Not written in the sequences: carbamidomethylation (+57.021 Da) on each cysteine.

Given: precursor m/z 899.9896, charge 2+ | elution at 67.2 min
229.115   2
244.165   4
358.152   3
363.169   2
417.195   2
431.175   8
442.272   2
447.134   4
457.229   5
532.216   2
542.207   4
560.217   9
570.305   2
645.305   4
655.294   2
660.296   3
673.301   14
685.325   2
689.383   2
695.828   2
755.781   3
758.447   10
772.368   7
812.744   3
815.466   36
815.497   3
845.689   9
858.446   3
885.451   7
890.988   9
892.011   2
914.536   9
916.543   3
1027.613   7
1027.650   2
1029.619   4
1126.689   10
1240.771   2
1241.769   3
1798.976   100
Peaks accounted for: y2 at 244.165, y7 at 758.447, y8 at 815.466, y9 at 914.536, y10 at 1027.613, y11 at 1126.689, b4 at 431.175, b5 at 560.217, b6 at 673.301, b7 at 772.368, b8 at 885.451, b5-H2O at 542.207, b6-H2O at 655.294, a6 at 645.305, p-H2O^2 at 890.988, p at 1798.976, internal DI at 229.115, internal DEIV at 457.229
Proposed sequence: SDIDEIVLVGGSTRIPK
Conf.: 0.99
Modified residues: none
Calculated mass: 1797.9836 Da
Mass error: -10.5 ppm
Intensity explained: 80%
Backbone bonds with an ion: 8 of 16

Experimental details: Taxonomy: Bos taurus. The proteins had been digested by trypsin. Mass spectrometer used: timsTOF.